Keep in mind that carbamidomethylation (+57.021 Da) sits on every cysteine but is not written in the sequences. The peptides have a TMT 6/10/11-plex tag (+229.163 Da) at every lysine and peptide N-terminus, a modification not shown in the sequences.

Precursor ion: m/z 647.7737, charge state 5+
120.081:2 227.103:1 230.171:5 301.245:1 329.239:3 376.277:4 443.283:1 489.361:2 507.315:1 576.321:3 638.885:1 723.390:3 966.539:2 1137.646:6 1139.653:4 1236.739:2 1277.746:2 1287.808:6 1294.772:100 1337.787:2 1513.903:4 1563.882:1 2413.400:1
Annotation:
| m/z | ion |
|---|---|
| 376.277 | y1 +K |
| 489.361 | y2 +L |
| 1287.808 | y7 |
| 1513.903 | y9 +PE |
| 2413.400 | y16 |
| 576.321 | b4 |
| 723.390 | b5 +F |
| 1236.739 | b8 +VGK |
| 1337.787 | b9 +T |
| 1563.882 | b11 +PE |
| 120.081 | F immonium |
| 230.171 | whole tag |
Likeliest peptide: TSSAFVGKTPEASPEPKDQTLK (confidence 90%)
PTMs: only the fixed ones | Calculated monoisotopic mass: 3233.8319 Da | Cleavages seen: 10 of 21 | Protein match: 26S proteasome non-ATPase regulatory subunit 1 (PSMD1, Q99460) | Protein positions: 303-324 | Species: Homo sapiens | Measured neutral mass: 3233.832 Da | Order taken from the database: T1-A4, G7-K8, P10-E11, A12-S13, P14-E15, P16-T20

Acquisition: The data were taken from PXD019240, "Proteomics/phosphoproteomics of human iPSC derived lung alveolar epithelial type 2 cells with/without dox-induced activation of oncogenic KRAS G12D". The sample material stems from Homo sapiens. Proteolysis: trypsin. Spectra from Q Exactive HF-X. Fragment m/z values are singly charged equivalents where a charge could be assigned, and as recorded otherwise.